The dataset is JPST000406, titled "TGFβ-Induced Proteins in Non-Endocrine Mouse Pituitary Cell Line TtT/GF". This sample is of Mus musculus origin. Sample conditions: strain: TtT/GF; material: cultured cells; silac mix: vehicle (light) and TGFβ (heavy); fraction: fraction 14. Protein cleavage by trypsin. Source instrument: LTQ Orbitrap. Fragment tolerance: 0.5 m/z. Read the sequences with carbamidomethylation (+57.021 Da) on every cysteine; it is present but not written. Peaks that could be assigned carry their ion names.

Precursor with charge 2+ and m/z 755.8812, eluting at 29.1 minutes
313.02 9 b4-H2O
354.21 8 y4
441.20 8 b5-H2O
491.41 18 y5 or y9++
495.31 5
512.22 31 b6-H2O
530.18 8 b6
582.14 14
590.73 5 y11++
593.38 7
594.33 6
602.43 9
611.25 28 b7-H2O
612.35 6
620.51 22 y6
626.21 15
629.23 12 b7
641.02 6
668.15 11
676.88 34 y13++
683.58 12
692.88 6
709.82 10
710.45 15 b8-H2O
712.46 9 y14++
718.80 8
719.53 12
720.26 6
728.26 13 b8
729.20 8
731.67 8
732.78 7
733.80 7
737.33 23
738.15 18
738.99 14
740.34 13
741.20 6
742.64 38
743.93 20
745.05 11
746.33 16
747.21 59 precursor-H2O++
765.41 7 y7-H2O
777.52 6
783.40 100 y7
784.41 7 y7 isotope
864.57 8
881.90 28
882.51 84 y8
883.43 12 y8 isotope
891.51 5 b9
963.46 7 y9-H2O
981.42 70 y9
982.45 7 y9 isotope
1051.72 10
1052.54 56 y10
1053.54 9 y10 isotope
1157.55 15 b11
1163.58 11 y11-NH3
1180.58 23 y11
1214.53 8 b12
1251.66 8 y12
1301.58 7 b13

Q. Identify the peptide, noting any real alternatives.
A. SATAQAVVYEHGSGK[Label:13C(6)]
Confidence: high, 99%
Also possible: none close